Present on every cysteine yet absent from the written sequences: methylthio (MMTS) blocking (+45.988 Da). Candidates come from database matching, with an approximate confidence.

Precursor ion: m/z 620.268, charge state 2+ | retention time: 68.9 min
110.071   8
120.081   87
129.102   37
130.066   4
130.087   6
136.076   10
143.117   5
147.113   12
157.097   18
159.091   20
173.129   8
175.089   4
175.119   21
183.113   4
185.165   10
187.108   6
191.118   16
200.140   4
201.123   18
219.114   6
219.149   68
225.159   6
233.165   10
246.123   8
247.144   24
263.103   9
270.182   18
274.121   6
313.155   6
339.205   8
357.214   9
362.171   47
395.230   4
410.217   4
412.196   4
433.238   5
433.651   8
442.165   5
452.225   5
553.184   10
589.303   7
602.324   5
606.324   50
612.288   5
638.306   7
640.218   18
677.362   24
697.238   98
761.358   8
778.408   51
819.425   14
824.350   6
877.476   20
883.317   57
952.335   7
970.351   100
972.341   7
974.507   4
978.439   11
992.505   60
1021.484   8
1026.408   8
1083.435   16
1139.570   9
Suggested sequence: GVISWGSGCGDR (99%)
PTMs: only the fixed ones; Formula: C50H78N16O17S2; Explained intensity: 38%; Bond coverage: 7 of 11; From protein: Coagulation factor XII (F12, D3ZTE0); Precursor neutral mass: 1238.521 Da; Stretches of unproven order: G1-V2, G8-D11
Labelled peaks: a2 (129.10) | b2 (157.10) | imm. W (159.09) | y1 (175.12) | b3 (270.18) | b4-H2O (339.21) | b4 (357.21) | y8-NH3^2+ (433.65) | y8^2+ (442.17) | y5 (553.18) | y6 (640.22) | y7 (697.24) | y8 (883.32) | y9-H2O (952.34) | y9 (970.35) | y10 (1083.44)

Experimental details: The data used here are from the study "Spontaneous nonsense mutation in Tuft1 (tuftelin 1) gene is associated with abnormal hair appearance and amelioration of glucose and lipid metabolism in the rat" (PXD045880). The sample was prepared from Rattus norvegicus. Sample conditions: strain: BXH6 recombinant inbred; material: liver; genotype: Tuft1 nonsense mutant. The protein sample was treated with trypsin for digestion. How were the spectra acquired? On Orbitrap Exploris 480, using HCD.